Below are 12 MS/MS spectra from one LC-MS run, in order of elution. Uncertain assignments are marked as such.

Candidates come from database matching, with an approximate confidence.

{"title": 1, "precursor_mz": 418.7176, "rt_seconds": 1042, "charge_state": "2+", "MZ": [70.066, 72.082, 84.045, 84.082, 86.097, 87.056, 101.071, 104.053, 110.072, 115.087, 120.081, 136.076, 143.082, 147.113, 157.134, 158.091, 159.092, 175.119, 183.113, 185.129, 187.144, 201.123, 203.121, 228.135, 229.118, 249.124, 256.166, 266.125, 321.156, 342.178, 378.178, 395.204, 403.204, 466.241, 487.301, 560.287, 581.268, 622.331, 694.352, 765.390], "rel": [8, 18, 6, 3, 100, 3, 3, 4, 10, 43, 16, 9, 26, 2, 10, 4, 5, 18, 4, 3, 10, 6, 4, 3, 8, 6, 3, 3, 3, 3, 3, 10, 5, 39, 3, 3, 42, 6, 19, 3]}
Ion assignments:
  175.119 y1
  395.204 y3
  466.241 y4
  581.268 y5
  694.352 y6
  765.390 y7
  143.082 b2
  256.166 b3
  158.091 y1-NH3
  321.156 y2-NH3
  378.178 y3-NH3
  115.087 a2
  157.134 int(AL-CO)
  185.129 int(AL)
  201.123 int(LD-CO)
  229.118 int(LD)
  86.097 Imm-L/I
  136.076 Imm-Y
Possible peptides: {"AALDAGYR": 0.99}
Molecular formula: C36H57N11O12
Precursor error: +2.2 ppm

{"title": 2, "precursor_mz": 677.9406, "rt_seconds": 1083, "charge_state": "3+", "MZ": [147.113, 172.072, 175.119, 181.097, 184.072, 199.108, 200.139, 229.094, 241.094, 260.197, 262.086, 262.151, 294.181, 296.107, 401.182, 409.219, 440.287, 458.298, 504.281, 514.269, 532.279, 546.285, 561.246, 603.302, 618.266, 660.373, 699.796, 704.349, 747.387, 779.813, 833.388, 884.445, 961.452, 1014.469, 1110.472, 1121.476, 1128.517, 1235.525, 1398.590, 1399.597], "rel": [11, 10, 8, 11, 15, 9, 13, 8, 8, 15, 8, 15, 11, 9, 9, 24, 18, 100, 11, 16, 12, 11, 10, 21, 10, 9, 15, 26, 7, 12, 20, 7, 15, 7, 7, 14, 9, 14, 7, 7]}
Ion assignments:
  175.119 y1
  262.151 y2
  409.219 y3
  546.285 y4
  603.302 y5
  704.349 y6
  833.388 y7
  961.452 y8
  1121.476 y9
  561.246 y9²⁺
  1235.525 y10
  618.266 y10²⁺
  1398.590 y11
  699.796 y11²⁺
  779.813 y12²⁺
  172.072 b3
  229.094 b4
  262.086 int(TC(+57.02))
  1399.597 y11 iso1
Possible peptides: {"GGGGGSTC(+57.02)YNC(+57.02)QETGHFSR": 0.99}
Molecular formula: C80H118N28O31S2
Precursor error: +2.0 ppm

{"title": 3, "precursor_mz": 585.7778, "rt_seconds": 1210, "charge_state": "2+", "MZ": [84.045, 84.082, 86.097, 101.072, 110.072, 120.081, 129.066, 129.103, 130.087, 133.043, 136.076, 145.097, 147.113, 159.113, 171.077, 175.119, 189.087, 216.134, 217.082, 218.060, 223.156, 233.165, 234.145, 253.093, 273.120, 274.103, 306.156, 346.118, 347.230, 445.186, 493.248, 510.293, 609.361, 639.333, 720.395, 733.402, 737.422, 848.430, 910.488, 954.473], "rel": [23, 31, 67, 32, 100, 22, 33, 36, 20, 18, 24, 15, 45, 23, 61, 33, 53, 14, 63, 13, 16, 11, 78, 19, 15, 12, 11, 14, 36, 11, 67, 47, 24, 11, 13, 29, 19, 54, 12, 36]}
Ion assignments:
  147.113 y1
  234.145 y2
  347.230 y3
  510.293 y4
  609.361 y5
  737.422 y6
  954.473 y8
  217.082 b2
  274.103 b3
  129.103 y1-H2O
  130.087 y1-NH3
  216.134 y2-H2O
  720.395 y6-NH3
  189.087 a2
  218.060 int(GC(+57.02))
  346.118 int(GC(+57.02)Q)
  445.186 int(GC(+57.02)QV)
  84.045 Imm-Q-NH3
  84.082 Imm-K-NH3
  86.097 Imm-L/I
  101.072 Imm-Q
  133.043 Imm-C(cam)
  136.076 Imm-Y
Possible peptides: {"TDGC(+57.02)QVYLSK": 0.99}
Molecular formula: C49H79N13O18S
Precursor error: +2.0 ppm

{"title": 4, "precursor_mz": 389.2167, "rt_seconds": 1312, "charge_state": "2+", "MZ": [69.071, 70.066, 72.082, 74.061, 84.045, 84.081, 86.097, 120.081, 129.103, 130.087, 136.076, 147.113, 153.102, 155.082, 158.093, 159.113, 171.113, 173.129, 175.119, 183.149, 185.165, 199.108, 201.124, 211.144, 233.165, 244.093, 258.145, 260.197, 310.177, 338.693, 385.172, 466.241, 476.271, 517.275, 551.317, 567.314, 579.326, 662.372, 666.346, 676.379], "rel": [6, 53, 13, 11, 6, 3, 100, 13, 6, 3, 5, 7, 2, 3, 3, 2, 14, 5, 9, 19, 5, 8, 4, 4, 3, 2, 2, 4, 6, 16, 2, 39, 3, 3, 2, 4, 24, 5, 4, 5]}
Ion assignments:
  175.119 y1
  466.241 y4
  579.326 y5
  676.379 y6
  338.693 y6²⁺
  199.108 b2
  158.093 y1-NH3
  74.061 a1
  171.113 a2
  183.149 int(PI-CO)
  211.144 int(PI)
  258.145 int(IGS)
  70.066 Imm-P
  86.097 Imm-L/I
  120.081 Imm-F
Possible peptides: {"TPIGSFR": 0.55, "TPIGAYR": 0.40}
The evidence is split between these peptides.

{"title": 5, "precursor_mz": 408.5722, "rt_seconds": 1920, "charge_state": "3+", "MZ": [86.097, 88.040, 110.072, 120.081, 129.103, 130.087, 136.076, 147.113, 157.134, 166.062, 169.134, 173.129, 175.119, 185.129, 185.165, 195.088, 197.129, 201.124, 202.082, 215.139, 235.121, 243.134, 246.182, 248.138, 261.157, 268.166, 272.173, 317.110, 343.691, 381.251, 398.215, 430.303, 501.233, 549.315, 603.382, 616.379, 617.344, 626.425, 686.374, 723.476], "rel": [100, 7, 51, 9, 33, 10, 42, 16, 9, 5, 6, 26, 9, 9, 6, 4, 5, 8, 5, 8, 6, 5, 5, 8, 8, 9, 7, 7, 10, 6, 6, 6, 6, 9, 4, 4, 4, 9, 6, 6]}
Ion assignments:
  147.113 y1
  246.182 y2
  430.303 y4
  626.425 y6
  723.476 y7
  185.129 b2
  501.233 b5
  129.103 y1-H2O
  130.087 y1-NH3
  157.134 a2
  268.166 int(PVA)
  317.110 int(SND)
  381.251 int(PVAL)
  86.097 Imm-L/I
  88.040 Imm-D
Possible peptides: {"LASNDPPVALVK": 0.99}
Molecular formula: C55H94N14O17
Precursor error: +2.1 ppm

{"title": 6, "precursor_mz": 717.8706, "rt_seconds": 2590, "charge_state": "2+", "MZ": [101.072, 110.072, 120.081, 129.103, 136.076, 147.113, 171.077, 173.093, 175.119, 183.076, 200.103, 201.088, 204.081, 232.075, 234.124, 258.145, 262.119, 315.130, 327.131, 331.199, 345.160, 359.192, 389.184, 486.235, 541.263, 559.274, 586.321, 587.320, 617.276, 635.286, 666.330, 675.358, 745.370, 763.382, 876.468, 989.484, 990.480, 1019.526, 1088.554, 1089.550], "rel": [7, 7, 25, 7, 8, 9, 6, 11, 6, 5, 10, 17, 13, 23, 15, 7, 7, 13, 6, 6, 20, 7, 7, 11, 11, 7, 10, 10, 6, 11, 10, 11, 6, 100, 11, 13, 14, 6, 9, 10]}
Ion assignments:
  147.113 y1
  666.330 y5
  763.382 y6
  876.468 y7
  201.088 b2
  559.274 b6
  129.103 y1-H2O
  389.184 y3-NH3
  183.076 b2-H2O
  541.263 b6-H2O
  173.093 a2
  258.145 int(SGL)
  359.192 int(TSGL)
  486.235 int(PPYQ)
  617.276 int(PPYQM)
  101.072 Imm-Q
  136.076 Imm-Y
Possible peptides: {"AETSGLIPPYQMK": 0.90}
Molecular formula: C64H103N15O20S
Precursor error: +2.9 ppm
Another precursor seems to contribute: C(+57.02)AIVGAADGSVWAR, 2+, precursor 716.86. Ions: y1 175.119, b2 232.075, b3 345.160, y6 675.358, y10 989.484, y11 1088.554

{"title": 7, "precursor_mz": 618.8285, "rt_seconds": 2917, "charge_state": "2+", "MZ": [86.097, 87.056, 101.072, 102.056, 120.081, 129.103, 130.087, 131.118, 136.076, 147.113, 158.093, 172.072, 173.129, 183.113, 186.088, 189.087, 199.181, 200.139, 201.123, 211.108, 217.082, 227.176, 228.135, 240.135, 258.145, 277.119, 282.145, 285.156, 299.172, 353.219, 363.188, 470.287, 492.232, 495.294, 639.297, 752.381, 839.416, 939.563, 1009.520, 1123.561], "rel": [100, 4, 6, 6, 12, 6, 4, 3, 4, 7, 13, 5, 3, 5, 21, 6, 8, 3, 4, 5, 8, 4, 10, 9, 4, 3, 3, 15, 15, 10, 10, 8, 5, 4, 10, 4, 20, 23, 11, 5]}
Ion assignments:
  147.113 y1
  363.188 y3
  492.232 y4
  639.297 y5
  752.381 y6
  839.416 y7
  1009.520 y9
  1123.561 y10
  228.135 b2
  285.156 b3
  129.103 y1-H2O
  130.087 y1-NH3
  258.145 y2-H2O
  211.108 b2-NH3
  200.139 a2
  172.072 int(NG)
  173.129 int(IS-CO)
  183.113 int(IS-H2O)
  189.087 int(ES-CO)
  201.123 int(IS)
  217.082 int(ES)
  277.119 int(FE)
  86.097 Imm-L/I
  87.056 Imm-N
  102.056 Imm-E
  120.081 Imm-F
Possible peptides: {"INGISIFESEK": 0.99}
Molecular formula: C55H89N13O19
Precursor error: +2.2 ppm

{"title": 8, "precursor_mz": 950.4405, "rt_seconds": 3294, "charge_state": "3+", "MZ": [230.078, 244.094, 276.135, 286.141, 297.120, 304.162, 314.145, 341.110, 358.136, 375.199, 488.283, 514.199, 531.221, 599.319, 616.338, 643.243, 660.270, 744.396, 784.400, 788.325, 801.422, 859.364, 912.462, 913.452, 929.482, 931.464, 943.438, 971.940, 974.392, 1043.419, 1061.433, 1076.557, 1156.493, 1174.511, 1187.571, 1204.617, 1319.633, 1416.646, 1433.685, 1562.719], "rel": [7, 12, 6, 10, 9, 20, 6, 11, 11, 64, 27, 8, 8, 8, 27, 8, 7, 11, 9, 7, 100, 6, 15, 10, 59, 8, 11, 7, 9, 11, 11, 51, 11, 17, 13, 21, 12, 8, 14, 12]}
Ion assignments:
  304.162 y2
  375.199 y3
  488.283 y4
  616.338 y5
  744.396 y6
  801.422 y7
  929.482 y8
  1076.557 y9
  1204.617 y10
  1319.633 y11
  1433.685 y12
  1562.719 y13
  286.141 b3
  531.221 b5
  660.270 b6
  788.325 b7
  859.364 b8
  974.392 b9
  1061.433 b10
  1174.511 b11
  1416.646 b13
  599.319 y5-NH3
  784.400 y7-NH3
  912.462 y8-NH3
  1187.571 y10-NH3
  514.199 b5-NH3
  643.243 b6-NH3
  1043.419 b10-H2O
  1156.493 b11-H2O
  230.078 int(ND)
  244.094 int(NE)
  276.135 int(QF)
  314.145 int(QGQ)
  358.136 int(NDQ)
Possible peptides: {"VGEMNEQADSLLENDQFQGQQIAER": 0.99}
Molecular formula: C117H185N35O46S
Precursor error: +2.2 ppm

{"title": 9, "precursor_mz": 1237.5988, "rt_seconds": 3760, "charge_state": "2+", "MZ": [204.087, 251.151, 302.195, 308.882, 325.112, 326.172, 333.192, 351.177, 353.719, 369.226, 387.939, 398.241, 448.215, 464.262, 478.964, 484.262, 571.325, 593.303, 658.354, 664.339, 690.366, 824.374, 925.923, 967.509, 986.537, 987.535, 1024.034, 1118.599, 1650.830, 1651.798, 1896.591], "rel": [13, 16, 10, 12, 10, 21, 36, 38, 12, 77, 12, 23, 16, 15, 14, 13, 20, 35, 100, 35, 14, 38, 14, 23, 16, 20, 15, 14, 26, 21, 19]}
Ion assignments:
  333.192 y2
  448.215 y3
  658.354 y5
  986.537 y9
  1650.830 y15
  351.177 b3
  464.262 b4
  593.303 b5
  664.339 b6
  824.374 b7
  251.151 int(HL)
  326.172 int(PLD)
  987.535 y9 iso1
Possible peptides: {"NVHLEAC(+57.02)PYSSVMTGAVPLDWK": 0.90}
Molecular formula: C110H168N28O33S2
Precursor error: +2.4 ppm

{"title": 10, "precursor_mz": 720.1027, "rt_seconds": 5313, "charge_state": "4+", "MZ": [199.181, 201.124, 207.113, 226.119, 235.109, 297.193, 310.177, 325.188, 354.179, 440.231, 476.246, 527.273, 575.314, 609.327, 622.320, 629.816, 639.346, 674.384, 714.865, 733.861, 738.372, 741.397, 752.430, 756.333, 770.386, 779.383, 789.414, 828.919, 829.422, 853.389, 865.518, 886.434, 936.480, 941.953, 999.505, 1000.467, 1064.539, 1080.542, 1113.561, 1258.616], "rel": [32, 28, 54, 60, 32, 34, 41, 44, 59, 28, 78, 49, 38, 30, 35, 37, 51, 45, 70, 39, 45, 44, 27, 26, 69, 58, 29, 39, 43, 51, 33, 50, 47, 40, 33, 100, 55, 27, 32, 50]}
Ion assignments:
  310.177 y2
  609.327 y5
  738.372 y6
  1000.467 y8
  1113.561 y9
  733.861 y12²⁺
  235.109 b2
  756.333 b6
  853.389 b7
  207.113 a2
  325.188 int(PGGI)
  354.179 int(PQQ)
Possible peptides: {"AYNPYFPGGIISMPQQLFDEGIEYK": 0.90}
Molecular formula: C135H193N29O39S
Precursor error: +3.0 ppm
Another precursor seems to contribute: SAGPINVILLQDVEGIGHQFDVVSVDR, 4+, precursor 720.14. Ions: y4 476.246, y5 575.314, b7 639.346, y6 674.384, b8 752.430, y7 789.414, b9 865.518, y8 936.480, y9 1064.539, y11 1258.616

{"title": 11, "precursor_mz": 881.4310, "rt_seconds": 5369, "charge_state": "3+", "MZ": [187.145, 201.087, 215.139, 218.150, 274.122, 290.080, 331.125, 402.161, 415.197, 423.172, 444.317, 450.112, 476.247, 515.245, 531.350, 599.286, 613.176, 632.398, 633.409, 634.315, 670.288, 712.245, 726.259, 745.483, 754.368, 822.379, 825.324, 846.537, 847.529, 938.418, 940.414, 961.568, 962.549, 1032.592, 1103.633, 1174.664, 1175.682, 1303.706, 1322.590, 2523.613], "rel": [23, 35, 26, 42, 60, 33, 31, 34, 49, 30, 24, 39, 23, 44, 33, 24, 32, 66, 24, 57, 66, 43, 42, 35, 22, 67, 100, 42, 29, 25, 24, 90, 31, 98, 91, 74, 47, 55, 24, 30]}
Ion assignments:
  218.150 y2
  444.317 y4
  531.350 y5
  632.398 y6
  745.483 y7
  846.537 y8
  961.568 y9
  1032.592 y10
  1103.633 y11
  1174.664 y12
  1303.706 y13
  274.122 b2
  726.259 b5
  825.324 b6
  938.418 b7
  187.145 int(LT-CO)
  201.087 int(AE)
  215.139 int(LT)
  290.080 int(C(+57.02)E)
  331.125 int(TDN)
  402.161 int(TDNA)
  423.172 int(C(+57.02)YV)
  450.112 int(C(+57.02)EC(+57.02))
  613.176 int(C(+57.02)EC(+57.02)Y)
Possible peptides: {"IC(+57.02)EC(+57.02)YVLTDNAEAAADTITSLIAK": 0.99}
Molecular formula: C112H184N28O41S2
Precursor error: +3.6 ppm

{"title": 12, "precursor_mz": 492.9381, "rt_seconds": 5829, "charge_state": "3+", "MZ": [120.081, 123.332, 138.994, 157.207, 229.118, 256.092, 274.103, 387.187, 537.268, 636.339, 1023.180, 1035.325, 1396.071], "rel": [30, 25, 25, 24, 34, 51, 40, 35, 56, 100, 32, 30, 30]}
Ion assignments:
  537.268 y4
  636.339 y5
  274.103 b3
  387.187 b4
  256.092 b3-H2O
  229.118 int(ID)
  120.081 Imm-F
Possible peptides: {"DSAIIDLIVDQFK": 0.90}
Molecular formula: C67H109N15O22
Precursor error: +3.6 ppm

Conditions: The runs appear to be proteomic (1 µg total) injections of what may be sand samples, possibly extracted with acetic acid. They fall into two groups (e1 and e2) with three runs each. The protein sample was treated with trypsin for digestion. Note that fragmentation was by HCD.